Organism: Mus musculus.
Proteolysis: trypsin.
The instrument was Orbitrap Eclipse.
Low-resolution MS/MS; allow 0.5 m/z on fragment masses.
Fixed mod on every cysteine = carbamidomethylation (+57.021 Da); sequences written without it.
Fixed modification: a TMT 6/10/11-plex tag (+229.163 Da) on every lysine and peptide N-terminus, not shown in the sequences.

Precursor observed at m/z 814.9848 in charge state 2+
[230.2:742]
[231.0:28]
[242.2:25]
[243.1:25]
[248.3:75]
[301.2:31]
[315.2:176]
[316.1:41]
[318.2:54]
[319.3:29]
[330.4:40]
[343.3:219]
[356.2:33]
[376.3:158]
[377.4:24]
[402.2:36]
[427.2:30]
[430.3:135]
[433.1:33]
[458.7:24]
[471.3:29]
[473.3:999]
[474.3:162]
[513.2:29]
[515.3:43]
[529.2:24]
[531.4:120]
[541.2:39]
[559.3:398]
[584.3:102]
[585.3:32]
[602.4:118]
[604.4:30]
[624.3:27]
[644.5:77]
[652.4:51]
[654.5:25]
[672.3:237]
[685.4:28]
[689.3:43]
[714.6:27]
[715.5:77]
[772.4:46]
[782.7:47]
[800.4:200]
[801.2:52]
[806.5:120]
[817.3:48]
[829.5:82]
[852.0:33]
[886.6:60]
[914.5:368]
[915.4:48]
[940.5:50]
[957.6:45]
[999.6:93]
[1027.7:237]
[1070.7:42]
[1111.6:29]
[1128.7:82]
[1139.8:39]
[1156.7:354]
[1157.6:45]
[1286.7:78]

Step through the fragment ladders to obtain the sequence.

The precursor at m/z 814.9848 with charge 2+ has a neutral mass of 1627.955 Da.

y-ion series, C-terminus onward, starting at 19.018 (water plus a proton):
y1 376.3: +357.3 = K(+229.16)
y2 473.3: +97.0 = P
y3 602.4: +129.1 = E
y4 715.5: +113.1 = L/I
y5 829.5: +114.0 = N
y6 957.6: +128.1 = Q
y7 1070.7: +113.1 = L/I
y9 1286.7: +216.0 = a mass that would fit D + T, or E + S
The gap from the last y ion to the whole peptide (MH+) is 342.3, which corresponds to L/I with the terminal +229.16

Beginning at a proton (1.007), read the b ions from the N-terminus:
b1 343.3: +342.3 = L/I with the terminal +229.16
b2 430.3: +87.0 = S
b3 559.3: +129.0 = E
b4 672.3: +113.0 = L/I
b5 800.4: +128.1 = Q
b6 914.5: +114.1 = N
b7 1027.7: +113.2 = L/I
b8 1156.7: +129.0 = E
Beyond the last b ion, up to the whole peptide (MH+, less water): 454.3 = a mass that would fit K(+229.16) + P

The matched peptide reads LSELQNLEPK and has a calculated mass of 1627.955 Da. The masses do not tell L from I, so that choice is not read from the ladders.

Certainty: almost certain, 99%
Matched peaks:
m/z 315.2: a1
m/z 343.3: b1
m/z 376.3: y1
m/z 377.4: y1 iso1
m/z 402.2: a2
m/z 430.3: b2
m/z 473.3: y2
m/z 474.3: y2 iso1
m/z 531.4: a3
m/z 541.2: b3-18
m/z 559.3: b3
m/z 584.3: y3-18
m/z 602.4: y3
m/z 644.5: a4
m/z 654.5: b4-18
m/z 672.3: b4
m/z 715.5: y4
m/z 800.4: b5
m/z 829.5: y5
m/z 886.6: a6
m/z 914.5: b6
m/z 915.4: b6 iso1
m/z 940.5: y6-17
m/z 957.6: y6
m/z 999.6: a7
m/z 1027.7: b7
m/z 1070.7: y7
m/z 1128.7: a8
m/z 1156.7: b8
m/z 1157.6: b8 iso1
m/z 1286.7: y9